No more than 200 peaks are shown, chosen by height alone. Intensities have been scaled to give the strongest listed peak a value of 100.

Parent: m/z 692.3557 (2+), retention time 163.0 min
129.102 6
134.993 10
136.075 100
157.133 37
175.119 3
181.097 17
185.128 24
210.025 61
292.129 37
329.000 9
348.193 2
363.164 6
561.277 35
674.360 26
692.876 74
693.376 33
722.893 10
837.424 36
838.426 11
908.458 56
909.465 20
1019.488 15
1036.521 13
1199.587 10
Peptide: ALYQAYLGGNWK
Estimated confidence: 99%
Other contenders: -
Elemental formula: C66H94N16O17; Matched intensity: 67%; Bonds covered: 6 of 11; Source protein: Lipoprotein (PP_5304, Q88C79); Protein positions: 137-148; Stretches of unproven order: A1-L2, G8-K12
Peaks accounted for: 561.277 = y5; 674.360 = y6; 837.424 = y7; 908.458 = y8; 1036.521 = y9; 1199.587 = y10; 185.128 = b2; 348.193 = b3; 129.102 = y1-H2O; 1019.488 = y9-NH3; 157.133 = a2; 292.129 = int YQ; 363.164 = int YQA; 136.075 = imm. Y; 838.426 = y7 M+1; 909.465 = y8 M+1

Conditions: Source organism: Pseudomonas putida KT2440. The sample: strain: PaW85 (KT2440 isogenic); material: whole cells; genotype: wild type; medium: M9 glucose + casamino acids; time: mid-log phase. Proteins were digested with trypsin. The mass spectrometer was LTQ Orbitrap XL.